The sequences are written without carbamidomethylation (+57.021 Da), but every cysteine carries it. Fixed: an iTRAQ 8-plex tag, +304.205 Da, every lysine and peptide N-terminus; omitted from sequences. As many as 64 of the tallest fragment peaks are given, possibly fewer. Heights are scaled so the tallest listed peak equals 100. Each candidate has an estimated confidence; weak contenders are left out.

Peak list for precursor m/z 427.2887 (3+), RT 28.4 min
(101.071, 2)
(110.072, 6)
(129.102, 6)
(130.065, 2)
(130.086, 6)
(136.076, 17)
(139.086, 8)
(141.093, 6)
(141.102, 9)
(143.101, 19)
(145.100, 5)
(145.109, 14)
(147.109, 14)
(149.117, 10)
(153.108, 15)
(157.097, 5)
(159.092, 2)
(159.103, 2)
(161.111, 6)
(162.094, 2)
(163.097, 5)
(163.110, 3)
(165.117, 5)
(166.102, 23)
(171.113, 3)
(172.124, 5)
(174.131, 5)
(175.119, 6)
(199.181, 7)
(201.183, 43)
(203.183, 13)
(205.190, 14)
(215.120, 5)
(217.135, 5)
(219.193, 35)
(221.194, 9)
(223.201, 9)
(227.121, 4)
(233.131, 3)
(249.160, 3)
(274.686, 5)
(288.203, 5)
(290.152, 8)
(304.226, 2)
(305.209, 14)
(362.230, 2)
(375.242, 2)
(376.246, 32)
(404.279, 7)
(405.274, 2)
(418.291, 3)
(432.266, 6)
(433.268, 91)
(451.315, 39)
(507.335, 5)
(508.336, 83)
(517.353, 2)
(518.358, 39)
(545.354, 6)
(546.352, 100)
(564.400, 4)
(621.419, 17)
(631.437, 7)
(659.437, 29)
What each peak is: y1 = 451.315 | y2 = 508.336 | y3 = 621.419 | b1 = 376.246 | b2 = 433.268 | b3 = 546.352 | b4 = 659.437 | a2 = 405.274 | a3 = 518.358 | a4 = 631.437 | GL internal = 171.113 | tag ion = 305.209
Possible identities: {"AGLLLGK": "30%", "AGILIGK": "30%", "AGLIIGK": "30%"}
Measured neutral mass: 1278.844 Da

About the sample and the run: enzyme=trypsin. What were the spectra measured on? Q Exactive.